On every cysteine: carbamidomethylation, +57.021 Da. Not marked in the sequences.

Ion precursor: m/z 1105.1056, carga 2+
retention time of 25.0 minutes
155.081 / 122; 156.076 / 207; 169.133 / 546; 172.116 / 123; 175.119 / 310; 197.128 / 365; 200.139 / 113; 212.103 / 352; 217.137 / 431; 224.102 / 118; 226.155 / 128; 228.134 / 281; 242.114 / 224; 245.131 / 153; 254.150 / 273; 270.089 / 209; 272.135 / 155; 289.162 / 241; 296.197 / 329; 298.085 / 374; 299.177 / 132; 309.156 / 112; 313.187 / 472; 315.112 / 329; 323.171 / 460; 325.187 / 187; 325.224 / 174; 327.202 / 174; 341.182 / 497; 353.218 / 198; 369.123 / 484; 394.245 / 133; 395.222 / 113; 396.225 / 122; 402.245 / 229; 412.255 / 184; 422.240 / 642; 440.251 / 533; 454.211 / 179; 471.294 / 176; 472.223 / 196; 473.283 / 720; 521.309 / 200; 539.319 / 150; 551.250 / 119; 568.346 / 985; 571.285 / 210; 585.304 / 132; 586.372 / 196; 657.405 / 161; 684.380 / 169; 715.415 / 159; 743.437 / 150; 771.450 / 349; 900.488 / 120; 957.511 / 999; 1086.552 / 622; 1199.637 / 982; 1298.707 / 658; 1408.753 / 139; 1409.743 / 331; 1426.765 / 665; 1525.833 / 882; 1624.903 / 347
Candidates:
1. MISGPVVVQVLEGENAIALNR - 0.99
Modifications: none | Formula: C96H165N27O30S | Calculated monoisotopic mass: 2208.1936 Da | Precursor error: +1.4 ppm | Intensity explained: 61% | Bonds covered: 16 of 20 | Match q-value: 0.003 | Observed mass: 2208.197 Da
Ion assignments:
957.511	y9
1199.637	y11
1525.833	y14
473.283	y4
1426.765	y13
1298.707	y12
1086.552	y10
169.133	PV-CO internal
341.182	SGPV internal
217.137	a2
197.128	PV internal
771.450	y7
1624.903	y15
1409.743	y13-NH3
296.197	PVV internal
175.119	y1
228.134	VQ internal
254.150	GPV internal
289.162	y2
402.245	y3
242.114	SGP internal
353.218	GPVV internal
586.372	y5
412.255	IALN internal
327.202	VVQ internal
684.380	b7
657.405	y6
272.135	y2-NH3
245.131	b2
1408.753	y13-H2O
585.304	b6
155.081	GP internal
900.488	y8
224.102	SGP-H2O internal
200.139	VQ-CO internal

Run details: Cleaved with trypsin. Acquisition details: instrument Q Exactive, fragmentation HCD.